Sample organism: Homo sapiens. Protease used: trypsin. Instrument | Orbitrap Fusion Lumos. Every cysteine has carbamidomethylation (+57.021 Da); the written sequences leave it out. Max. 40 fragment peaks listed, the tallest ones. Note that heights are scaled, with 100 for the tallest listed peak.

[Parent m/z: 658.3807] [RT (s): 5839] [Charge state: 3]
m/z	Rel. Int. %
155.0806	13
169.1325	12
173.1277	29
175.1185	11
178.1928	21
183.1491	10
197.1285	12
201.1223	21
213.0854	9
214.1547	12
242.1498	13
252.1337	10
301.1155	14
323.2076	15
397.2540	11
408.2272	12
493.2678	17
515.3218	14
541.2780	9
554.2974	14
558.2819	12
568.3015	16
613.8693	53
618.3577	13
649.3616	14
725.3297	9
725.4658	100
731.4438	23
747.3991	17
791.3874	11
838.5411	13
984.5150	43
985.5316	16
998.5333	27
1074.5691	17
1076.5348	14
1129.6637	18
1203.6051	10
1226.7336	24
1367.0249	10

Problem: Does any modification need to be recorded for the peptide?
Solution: Negative.

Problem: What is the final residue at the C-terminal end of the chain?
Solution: Residue: arginine (R).

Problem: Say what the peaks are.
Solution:
m/z 175.1185: y(1) +R
m/z 515.3218: y(4) +QVI
m/z 725.4658: y(6) +PI
m/z 838.5411: y(7) +I
m/z 1129.6637: y(10) +PGH
m/z 1226.7336: y(11) +P
m/z 613.8693: y(11)(2+)
m/z 155.0806: b(2) +PG
m/z 252.1337: b(3) +P
m/z 408.2272: b(5) +VG
m/z 747.3991: b(8) +PEL
m/z 998.5333: b(11) +PPG
m/z 568.3015: b(12)(2+) +H
m/z 169.1325: int PV-CO
m/z 197.1285: int PV
m/z 214.1547: int IQ-CO
m/z 242.1498: int IQ

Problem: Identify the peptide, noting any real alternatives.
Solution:
1. PGPVGPELPPGHIPIQVIR	99%